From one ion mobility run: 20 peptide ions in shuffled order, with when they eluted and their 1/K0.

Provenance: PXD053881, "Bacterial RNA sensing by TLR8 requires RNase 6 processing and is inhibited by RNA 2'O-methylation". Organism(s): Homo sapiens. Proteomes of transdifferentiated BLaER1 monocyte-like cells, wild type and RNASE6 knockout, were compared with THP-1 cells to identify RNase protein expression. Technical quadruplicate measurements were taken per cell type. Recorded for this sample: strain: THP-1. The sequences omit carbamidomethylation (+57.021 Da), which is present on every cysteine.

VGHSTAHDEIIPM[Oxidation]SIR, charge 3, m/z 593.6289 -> 1/K0 0.850, RT 36.1 min
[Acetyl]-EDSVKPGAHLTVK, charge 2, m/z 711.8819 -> 1/K0 0.971, RT 17.0 min
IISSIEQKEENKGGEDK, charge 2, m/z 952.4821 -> 1/K0 1.162, RT 9.4 min
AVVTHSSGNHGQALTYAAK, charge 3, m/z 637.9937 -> 1/K0 0.872, RT 9.9 min
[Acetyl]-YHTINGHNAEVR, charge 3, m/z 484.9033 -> 1/K0 0.804, RT 12.7 min
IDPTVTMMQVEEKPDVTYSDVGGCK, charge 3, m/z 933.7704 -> 1/K0 1.004, RT 67.0 min
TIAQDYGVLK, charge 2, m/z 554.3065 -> 1/K0 0.875, RT 39.7 min
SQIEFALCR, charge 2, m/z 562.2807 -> 1/K0 0.890, RT 49.2 min
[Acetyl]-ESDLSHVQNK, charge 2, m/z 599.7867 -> 1/K0 0.890, RT 9.8 min
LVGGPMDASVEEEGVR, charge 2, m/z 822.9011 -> 1/K0 1.069, RT 45.7 min
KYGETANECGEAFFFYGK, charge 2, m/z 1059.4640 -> 1/K0 1.196, RT 60.4 min
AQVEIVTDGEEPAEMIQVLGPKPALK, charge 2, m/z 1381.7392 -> 1/K0 1.414, RT 80.2 min
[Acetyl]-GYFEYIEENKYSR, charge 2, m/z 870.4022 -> 1/K0 1.090, RT 61.9 min
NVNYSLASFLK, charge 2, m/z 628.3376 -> 1/K0 0.902, RT 73.7 min
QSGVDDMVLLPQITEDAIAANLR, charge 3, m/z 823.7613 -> 1/K0 1.044, RT 92.0 min
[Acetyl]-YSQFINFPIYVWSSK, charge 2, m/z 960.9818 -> 1/K0 1.157, RT 94.7 min
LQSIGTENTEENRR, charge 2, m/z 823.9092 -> 1/K0 1.041, RT 10.2 min
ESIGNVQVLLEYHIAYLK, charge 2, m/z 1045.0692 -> 1/K0 1.283, RT 83.9 min
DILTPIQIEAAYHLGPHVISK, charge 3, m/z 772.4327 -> 1/K0 1.020, RT 78.9 min
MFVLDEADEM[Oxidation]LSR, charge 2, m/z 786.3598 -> 1/K0 1.017, RT 69.0 min